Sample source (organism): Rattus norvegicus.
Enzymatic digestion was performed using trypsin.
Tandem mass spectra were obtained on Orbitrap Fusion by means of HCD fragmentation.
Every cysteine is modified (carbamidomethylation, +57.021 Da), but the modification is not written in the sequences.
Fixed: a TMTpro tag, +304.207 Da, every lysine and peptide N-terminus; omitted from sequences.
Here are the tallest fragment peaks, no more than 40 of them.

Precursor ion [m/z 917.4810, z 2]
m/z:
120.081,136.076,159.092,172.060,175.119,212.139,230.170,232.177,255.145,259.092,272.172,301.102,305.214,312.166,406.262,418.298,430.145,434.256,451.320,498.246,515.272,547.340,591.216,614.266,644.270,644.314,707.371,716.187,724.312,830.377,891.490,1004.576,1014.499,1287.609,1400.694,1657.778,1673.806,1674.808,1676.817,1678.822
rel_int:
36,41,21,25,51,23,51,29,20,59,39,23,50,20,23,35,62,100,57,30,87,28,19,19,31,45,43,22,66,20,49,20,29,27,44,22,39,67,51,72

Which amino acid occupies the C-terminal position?
R, arginine.

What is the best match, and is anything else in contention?
ELCLALGEEWGPR [0.99]

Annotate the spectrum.
y1 (175.12), y2 (272.17), y4 (515.27), y5 (644.31), y7 (830.38), y9 (1014.50), y11 (1287.61), y12 (1400.69), b1 (434.26), b2 (547.34), b3 (707.37), b5 (891.49), b6 (1004.58), y2-NH3 (255.15), y3-NH3 (312.17), y4-NH3 (498.25), a1 (406.26), int EE (259.09), imm. W (159.09), tag ion (305.21)

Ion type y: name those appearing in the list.
y1, y2, y4, y5, y7, y9, y11 and y12.